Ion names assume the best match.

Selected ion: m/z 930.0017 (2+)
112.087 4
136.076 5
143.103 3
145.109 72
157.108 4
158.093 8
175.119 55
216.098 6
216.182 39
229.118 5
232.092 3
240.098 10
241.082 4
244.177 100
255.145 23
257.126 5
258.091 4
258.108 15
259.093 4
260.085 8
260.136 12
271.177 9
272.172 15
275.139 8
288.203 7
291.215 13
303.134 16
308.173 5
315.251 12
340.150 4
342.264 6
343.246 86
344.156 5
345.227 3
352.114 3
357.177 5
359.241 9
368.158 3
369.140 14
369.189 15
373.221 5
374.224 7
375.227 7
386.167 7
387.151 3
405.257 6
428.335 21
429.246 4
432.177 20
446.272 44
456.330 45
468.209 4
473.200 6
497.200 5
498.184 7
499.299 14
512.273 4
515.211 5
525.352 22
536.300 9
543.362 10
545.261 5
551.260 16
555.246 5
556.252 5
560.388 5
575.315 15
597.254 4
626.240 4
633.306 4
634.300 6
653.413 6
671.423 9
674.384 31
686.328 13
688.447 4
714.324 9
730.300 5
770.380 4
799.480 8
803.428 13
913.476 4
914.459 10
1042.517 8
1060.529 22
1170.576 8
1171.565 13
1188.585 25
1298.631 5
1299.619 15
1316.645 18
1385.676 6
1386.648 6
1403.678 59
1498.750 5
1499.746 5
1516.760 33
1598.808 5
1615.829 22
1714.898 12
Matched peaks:
y1	175.119
y2	288.203
y3	359.241
y4	446.272
y5	575.315
y6	674.384
y7	803.428
y9	1060.529
y10	1188.585
y11	1316.645
y12	1403.678
y13	1516.760
y14	1615.829
b1	244.177
b2	343.246
b3	456.330
b4	543.362
b5	671.423
b6	799.480
y1-H2O	157.108
y1-NH3	158.093
y2-NH3	271.177
y4-NH3	429.246
y8-H2O	913.476
y8-NH3	914.459
y9-H2O	1042.517
y10-H2O	1170.576
y10-NH3	1171.565
y11-H2O	1298.631
y11-NH3	1299.619
y12-H2O	1385.676
y12-NH3	1386.648
y13-H2O	1498.750
y13-NH3	1499.746
y14-NH3	1598.808
b4-H2O	525.352
b5-H2O	653.413
a1	216.182
a2	315.251
a3	428.335
internal SQ	216.098
internal EV	229.118
internal QE-H2O	240.098
internal QQ	257.126
internal QE	258.108
internal SQQ	344.156
internal QEV	357.177
internal QQE-H2O	368.158
internal EQE-H2O	369.140
internal QQE	386.167
internal EQE	387.151
internal SQQE	473.200
internal QEQE	515.211
Imm-R-NH3	112.087
whole tag	145.109
Best hit: (+144.10)-VVLSQQEQEVESALR
Probability correct: 0.99
PTMs: an iTRAQ 4-plex tag on the N-terminus | Precursor error: -1.6 ppm | Bonds covered: 13 of 14 | Protein: Kinesin-like protein KIF9 (Kif9, Q9WV04) | Position in protein: 427-441 | Taxon: Mus musculus | Residues the ladder does not order: E7-Q8

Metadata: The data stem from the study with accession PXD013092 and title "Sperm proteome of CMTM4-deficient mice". The biological material was derived from Mus musculus. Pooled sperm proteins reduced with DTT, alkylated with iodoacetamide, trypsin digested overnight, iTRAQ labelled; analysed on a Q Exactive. The sample: material: sperm; itraq mix: Cmtm4 knockout and wild type. The protease used was trypsin. Source instrument: Q Exactive.